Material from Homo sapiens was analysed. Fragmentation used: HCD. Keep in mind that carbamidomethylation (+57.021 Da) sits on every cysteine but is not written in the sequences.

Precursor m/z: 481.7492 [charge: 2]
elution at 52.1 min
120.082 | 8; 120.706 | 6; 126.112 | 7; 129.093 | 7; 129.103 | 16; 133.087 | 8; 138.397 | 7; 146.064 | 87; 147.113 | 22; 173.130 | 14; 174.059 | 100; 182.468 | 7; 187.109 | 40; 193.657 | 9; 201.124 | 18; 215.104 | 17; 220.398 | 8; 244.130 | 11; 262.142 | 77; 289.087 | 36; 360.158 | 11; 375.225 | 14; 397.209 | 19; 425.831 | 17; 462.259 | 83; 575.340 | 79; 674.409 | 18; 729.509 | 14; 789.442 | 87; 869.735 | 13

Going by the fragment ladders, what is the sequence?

Precursor m/z = 481.7492, charge = 2+, neutral mass = 961.484 Da.

y series | from C-terminus | start H2O + H+ (19.018):
y1 147.113: +128.095 = K
y2 262.142: +115.029 = D
y3 375.225: +113.083 = L/I
y4 462.259: +87.034 = S
y5 575.340: +113.081 = L/I
y6 674.409: +99.069 = V
y7 789.442: +115.033 = D
From the final y ion to the full peptide (MH+): 173.05 = M with the terminal +42.01

Reading from the N-terminal end, the b series starts at a proton (1.007):
b1 174.059: +173.052 = M with the terminal +42.01
b2 289.087: +115.028 = D

(ac)-MDVISIDK, calculated mass 961.479 Da, is the peptide that was matched. Caveat: nothing in these steps tells L from I.

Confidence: 0.99
Fragment ions:
mz,ion
129.103,y1-H2O
146.064,a1
147.113,y1
173.130,internal IS-CO
174.059,b1
187.109,internal DV-CO
201.124,internal IS
215.104,internal DV
244.130,y2-H2O
262.142,y2
289.087,b2
360.158,a3
375.225,y3
462.259,y4
575.340,y5
674.409,y6
789.442,y7